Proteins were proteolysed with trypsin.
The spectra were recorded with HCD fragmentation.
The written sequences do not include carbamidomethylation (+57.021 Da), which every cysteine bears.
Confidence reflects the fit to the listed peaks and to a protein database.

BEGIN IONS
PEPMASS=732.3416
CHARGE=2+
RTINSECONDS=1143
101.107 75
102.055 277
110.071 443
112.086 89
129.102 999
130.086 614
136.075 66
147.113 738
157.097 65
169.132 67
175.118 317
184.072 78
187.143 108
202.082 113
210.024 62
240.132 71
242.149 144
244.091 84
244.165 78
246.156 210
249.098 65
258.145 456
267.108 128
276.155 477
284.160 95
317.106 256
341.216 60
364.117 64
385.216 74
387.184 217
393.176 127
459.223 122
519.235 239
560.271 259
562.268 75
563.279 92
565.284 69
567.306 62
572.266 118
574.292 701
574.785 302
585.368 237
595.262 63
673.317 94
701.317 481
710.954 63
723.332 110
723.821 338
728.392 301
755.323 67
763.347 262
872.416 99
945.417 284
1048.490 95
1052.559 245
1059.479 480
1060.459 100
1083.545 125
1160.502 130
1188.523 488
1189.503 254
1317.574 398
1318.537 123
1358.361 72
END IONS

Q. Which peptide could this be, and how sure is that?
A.
* SNDVREPFNEEK, 99%

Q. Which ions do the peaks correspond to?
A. 129.102 y1-H2O, 147.113 y1, 574.292 y9++, 130.086 y1-NH3, 1188.523 b10, 701.317 b6, 1059.479 b9, 276.155 y2, 258.145 y2-H2O, 1317.574 b11, 723.821 parent-NH3++, 102.055 imm(E), 763.347 y6, 317.106 b3, 519.235 y4, 387.184 y3-H2O, 202.082 b2, 723.332 parent-H2O++, 1048.490 y8, 112.086 imm(R-NH3), 244.091 NE internal, 184.072 b2-H2O, 101.107 imm(K), 385.216 VRE internal, 565.284 y9-H2O++

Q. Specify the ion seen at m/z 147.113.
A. The peak at m/z 147.113 is the ion y1, which here means the last residue (K), charge 1+.